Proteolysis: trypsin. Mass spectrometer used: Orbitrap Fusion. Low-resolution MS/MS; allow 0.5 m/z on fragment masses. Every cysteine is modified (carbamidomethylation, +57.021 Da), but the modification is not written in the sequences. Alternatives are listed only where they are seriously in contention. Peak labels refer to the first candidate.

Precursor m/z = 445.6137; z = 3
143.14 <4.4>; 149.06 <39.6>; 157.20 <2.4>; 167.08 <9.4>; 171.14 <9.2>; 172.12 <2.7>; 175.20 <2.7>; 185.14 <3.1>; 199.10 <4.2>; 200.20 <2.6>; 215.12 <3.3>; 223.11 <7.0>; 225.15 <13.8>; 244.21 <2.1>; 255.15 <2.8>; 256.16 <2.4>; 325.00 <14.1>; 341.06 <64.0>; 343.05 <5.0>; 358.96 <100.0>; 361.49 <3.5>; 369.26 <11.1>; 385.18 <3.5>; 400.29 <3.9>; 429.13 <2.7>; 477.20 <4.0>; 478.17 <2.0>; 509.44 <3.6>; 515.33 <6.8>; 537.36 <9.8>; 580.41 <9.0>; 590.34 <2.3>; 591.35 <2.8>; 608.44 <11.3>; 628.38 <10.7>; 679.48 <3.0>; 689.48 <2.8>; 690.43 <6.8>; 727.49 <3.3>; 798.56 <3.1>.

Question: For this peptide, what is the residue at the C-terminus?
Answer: It is lysine (K).

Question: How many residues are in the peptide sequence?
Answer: 12 amino acid residues.

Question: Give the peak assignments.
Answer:
185.14 b3^2
244.21 y2
369.26 b3
400.29 y3
515.33 y4
537.36 b5
580.41 a6
591.35 b6-NH3
608.44 b6
628.38 y5
689.48 b7-H2O
690.43 b7-NH3
727.49 y6
798.56 y7

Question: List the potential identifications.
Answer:
1. RVIPAAVIDRPK: 99%

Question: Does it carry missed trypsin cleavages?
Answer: 1; cleavage was missed after R1.

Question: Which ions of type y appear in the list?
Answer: y2, y3, y4, y5, y6 and y7.

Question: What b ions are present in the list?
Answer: b3, b5 and b6.